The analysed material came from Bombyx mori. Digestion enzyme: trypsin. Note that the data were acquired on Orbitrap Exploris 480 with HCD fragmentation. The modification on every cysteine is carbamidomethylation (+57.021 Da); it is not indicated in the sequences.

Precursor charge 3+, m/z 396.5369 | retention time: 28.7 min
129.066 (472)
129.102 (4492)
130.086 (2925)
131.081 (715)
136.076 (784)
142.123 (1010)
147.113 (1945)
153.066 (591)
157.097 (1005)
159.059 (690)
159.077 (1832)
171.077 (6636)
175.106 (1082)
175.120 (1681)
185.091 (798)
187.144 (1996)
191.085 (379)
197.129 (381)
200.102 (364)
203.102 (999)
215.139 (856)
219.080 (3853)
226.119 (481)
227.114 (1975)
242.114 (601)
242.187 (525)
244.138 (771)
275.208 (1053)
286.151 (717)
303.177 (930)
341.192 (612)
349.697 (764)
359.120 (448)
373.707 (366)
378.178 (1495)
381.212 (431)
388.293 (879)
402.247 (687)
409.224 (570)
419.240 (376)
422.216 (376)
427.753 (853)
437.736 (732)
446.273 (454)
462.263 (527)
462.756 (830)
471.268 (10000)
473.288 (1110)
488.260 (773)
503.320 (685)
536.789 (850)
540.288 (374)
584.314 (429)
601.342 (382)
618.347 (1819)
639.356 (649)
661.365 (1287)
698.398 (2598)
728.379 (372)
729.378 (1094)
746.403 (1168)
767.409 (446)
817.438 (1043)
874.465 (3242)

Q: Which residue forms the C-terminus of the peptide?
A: R, that is, arginine.

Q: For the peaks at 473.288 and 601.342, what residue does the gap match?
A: Observed 128.054, residue mass 128.059, matched to glutamine (Q).

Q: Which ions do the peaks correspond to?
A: {"175.120": "y1 +R", "303.177": "y2 +Q", "402.247": "y3 +V", "473.288": "y4 +A", "601.342": "y5 +Q", "698.398": "y6 +P", "349.697": "y6²⁺", "427.753": "y7²⁺ +R", "471.268": "y8²⁺ +S", "536.789": "y9²⁺ +M", "286.151": "y2-NH3", "584.314": "y5-NH3", "341.192": "y6-NH3²⁺", "419.240": "y7-NH3²⁺", "462.263": "y8-H2O²⁺", "462.756": "y8-NH3²⁺", "219.080": "a2"}

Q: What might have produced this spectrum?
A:
1) DMSRPQAVQR (0.99)
Probable second peptide in the scan: ITTGAQDDLKK, 3+, precursor 397.22. Ions: y1 147.113, b2 215.139, y2 275.208, y3 388.293, y4 503.320, y5 618.347, y6 746.403, y8 874.465